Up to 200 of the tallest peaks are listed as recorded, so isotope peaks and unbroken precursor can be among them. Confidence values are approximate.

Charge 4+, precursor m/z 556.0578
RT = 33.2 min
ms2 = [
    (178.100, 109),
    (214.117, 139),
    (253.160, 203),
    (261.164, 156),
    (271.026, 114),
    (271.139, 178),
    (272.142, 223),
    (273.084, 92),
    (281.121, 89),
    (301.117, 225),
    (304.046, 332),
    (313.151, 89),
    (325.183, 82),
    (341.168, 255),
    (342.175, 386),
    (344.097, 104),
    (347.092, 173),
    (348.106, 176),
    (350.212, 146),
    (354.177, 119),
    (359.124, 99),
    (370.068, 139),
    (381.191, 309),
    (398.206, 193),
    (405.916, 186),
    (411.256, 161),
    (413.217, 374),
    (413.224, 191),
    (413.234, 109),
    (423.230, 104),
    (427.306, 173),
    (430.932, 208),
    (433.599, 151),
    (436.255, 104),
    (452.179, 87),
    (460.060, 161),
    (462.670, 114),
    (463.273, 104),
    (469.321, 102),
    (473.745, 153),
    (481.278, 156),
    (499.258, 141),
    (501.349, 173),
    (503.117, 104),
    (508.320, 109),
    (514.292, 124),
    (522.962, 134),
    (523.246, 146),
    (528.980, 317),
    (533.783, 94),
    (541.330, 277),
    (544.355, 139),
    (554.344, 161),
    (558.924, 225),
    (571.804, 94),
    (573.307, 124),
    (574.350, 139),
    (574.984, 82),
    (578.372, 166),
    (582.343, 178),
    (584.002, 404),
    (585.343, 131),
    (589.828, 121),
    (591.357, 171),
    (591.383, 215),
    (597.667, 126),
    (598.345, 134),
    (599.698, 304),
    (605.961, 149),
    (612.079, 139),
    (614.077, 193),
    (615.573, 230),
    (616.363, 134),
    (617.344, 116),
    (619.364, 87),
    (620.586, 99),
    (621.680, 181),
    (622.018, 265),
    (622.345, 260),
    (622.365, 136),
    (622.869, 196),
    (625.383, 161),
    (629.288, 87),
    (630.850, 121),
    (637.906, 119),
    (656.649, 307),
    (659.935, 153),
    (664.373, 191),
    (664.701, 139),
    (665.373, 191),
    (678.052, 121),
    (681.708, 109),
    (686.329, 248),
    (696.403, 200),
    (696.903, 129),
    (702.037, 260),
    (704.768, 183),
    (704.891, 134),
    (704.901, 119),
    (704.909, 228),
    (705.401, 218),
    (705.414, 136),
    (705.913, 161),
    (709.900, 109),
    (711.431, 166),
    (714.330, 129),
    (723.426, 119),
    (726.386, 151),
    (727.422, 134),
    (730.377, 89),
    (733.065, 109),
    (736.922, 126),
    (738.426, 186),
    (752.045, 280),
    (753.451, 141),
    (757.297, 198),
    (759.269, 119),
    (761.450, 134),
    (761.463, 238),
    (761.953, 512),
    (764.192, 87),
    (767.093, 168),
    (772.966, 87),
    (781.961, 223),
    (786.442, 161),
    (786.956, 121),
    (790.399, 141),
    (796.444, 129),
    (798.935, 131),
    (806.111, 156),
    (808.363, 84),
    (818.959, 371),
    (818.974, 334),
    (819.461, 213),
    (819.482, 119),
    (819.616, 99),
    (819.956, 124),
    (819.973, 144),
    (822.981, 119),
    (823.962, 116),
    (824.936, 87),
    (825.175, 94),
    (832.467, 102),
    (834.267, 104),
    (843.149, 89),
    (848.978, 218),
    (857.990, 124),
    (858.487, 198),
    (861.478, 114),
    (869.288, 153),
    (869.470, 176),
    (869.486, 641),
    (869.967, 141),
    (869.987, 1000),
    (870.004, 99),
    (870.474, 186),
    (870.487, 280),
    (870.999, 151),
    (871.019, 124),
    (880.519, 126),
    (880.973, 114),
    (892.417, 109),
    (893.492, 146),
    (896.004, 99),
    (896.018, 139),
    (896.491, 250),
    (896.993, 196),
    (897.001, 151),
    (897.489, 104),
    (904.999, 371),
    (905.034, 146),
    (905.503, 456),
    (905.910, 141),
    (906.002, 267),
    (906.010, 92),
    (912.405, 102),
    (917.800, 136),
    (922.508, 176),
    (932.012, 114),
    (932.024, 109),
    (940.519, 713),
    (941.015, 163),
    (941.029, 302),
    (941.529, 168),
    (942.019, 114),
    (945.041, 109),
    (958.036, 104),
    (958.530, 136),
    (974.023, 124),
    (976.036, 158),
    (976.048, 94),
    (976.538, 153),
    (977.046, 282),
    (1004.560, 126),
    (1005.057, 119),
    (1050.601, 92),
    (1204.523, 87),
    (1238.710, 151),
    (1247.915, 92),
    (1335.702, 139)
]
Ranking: {"AAAGAAATDLEVVRGKRSALFF": "probable, 90%"}
Mods: none; Formula: C99H161N29O29; Error: +0.3 ppm; Intensity explained: 26%; Bond coverage: 9 of 21; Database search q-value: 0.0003; Protein: GPI-anchor transamidase component PIGS (Pigs, Q6PD26); Location: 2-23; Taxon: Mus musculus; Neutral mass: 2220.202 Da
Ions assigned:
- 313.15: y2
- 704.91: y12²⁺
- 761.45: y13²⁺
- 818.96: y14²⁺
- 869.49: y15²⁺
- 905.00: y16²⁺
- 940.52: y17²⁺
- 976.04: y18²⁺
- 1004.56: y19²⁺
- 214.12: b3
- 271.14: b4
- 342.18: b5
- 413.22: b6
- 582.34: y10-NH3²⁺
- 896.00: y16-H2O²⁺
- 896.49: y16-NH3²⁺
- 932.01: y17-NH3²⁺
- 1335.70: b15-H2O
- 705.41: y12²⁺ isotope
- 705.91: y12²⁺ 2nd isotope
- 819.46: y14²⁺ isotope
- 819.96: y14²⁺ 2nd isotope
- 869.99: y15²⁺ isotope
- 870.49: y15²⁺ 2nd isotope
- 896.99: y16-NH3²⁺ isotope
- 897.49: y16-NH3²⁺ 2nd isotope
- 905.50: y16²⁺ isotope
- 906.00: y16²⁺ 2nd isotope
- 906.01: y16²⁺ 2nd isotope
- 941.02: y17²⁺ isotope
- 941.03: y17²⁺ isotope
- 941.53: y17²⁺ 2nd isotope
- 976.54: y18²⁺ isotope
- 977.05: y18²⁺ 2nd isotope
- 1005.06: y19²⁺ isotope

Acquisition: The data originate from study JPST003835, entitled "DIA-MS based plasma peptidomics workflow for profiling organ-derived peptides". The sample was prepared from Mus musculus. Recorded for this sample: material: hippocampus; extract: endogenous peptide extract. No digest: the peptides were measured without adding a protease. Tandem mass spectra were obtained on timsTOF HT.